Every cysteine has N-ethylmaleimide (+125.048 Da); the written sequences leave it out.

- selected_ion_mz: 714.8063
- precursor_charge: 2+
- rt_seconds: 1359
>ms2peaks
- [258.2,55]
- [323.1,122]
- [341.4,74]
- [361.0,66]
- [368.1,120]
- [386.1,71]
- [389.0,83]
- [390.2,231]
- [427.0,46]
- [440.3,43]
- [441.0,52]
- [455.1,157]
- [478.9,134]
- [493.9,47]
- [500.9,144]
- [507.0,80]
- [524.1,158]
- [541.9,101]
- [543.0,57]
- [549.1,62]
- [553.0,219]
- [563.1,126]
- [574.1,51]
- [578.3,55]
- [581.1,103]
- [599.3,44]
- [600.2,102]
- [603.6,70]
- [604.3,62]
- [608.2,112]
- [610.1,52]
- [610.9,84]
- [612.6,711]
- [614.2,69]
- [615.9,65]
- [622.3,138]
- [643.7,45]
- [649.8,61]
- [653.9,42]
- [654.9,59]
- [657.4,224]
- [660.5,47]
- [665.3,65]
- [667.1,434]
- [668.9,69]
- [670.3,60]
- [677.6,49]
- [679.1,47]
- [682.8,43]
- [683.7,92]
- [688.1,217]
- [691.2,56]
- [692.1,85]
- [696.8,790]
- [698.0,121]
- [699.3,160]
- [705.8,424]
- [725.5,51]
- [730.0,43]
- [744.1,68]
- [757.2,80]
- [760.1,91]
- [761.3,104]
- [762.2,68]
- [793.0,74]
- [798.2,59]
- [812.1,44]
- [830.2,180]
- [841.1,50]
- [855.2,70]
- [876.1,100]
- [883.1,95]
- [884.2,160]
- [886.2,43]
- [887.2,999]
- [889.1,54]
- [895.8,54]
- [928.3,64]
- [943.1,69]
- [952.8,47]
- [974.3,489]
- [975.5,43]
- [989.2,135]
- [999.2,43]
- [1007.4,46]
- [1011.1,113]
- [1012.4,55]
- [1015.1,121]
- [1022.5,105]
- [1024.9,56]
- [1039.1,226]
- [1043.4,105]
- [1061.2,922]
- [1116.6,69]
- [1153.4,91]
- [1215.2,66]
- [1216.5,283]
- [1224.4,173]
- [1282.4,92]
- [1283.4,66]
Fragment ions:
390.2 → y3
553.0 → y4
667.1 → y5
830.2 → y6
887.2 → y7
974.3 → y8
1061.2 → y9
1224.4 → y10
612.6 → y10^2
368.1 → b3
455.1 → b4
541.9 → b5
599.3 → b6
876.1 → b8
1039.1 → b9
1153.4 → b10
1282.4 → b11
1043.4 → y9-H2O
524.1 → b5-H2O
581.1 → b6-H2O
744.1 → b7-H2O
427.0 → a4
705.8 → precursor-H2O^2
975.5 → y8 isotope
1283.4 → b11 isotope
Suggested sequence: GFYSSGYNYNEK, probability 0.99
Modified residues: none; Chemical formula: C65H85N15O22; Precursor mass error: -0.9 ppm; Matched intensity: 48%; Cleavages seen: 10 of 11; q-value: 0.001; Measured neutral mass: 1427.598 Da

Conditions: Digestion of the proteins employed trypsin. Instrument: Orbitrap Fusion Lumos (fragmentation by CID). Low-resolution MS/MS; allow 0.5 m/z on fragment masses.